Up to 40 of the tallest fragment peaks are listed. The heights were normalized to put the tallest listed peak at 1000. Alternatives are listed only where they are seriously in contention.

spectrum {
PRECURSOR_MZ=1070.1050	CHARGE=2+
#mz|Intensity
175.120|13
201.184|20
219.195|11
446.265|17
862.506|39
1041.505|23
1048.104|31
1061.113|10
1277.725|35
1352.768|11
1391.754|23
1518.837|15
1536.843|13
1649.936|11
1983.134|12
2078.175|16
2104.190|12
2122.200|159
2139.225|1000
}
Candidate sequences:
* RK(itraq8)GTDVNVFNTILTTR (fairly confident, 90%)
Calculated mass: 2138.2115 Da; Error: -7.5 ppm; Matched intensity: 78%; Bonds covered: 5 of 15; Organism: Homo sapiens; Residues the ladder does not order: K2-D5, V6-T11, L13-T15
Fragment annotation:
175.12 y1
862.51 b5
1061.11 precursor-H2O 2+
1277.73 y11
1518.84 b11-H2O
1536.84 b11
1649.94 b12
1983.13 y15
2139.23 precursor

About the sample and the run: Material from Homo sapiens was analysed. Recorded for this sample: material: wound scraping; clinical group: neuropathic diabetic foot ulcer. Proteolysis was carried out with trypsin. The experiment used Q Exactive as its mass spectrometer. Charge deconvolution was applied to those fragments whose charge was readable.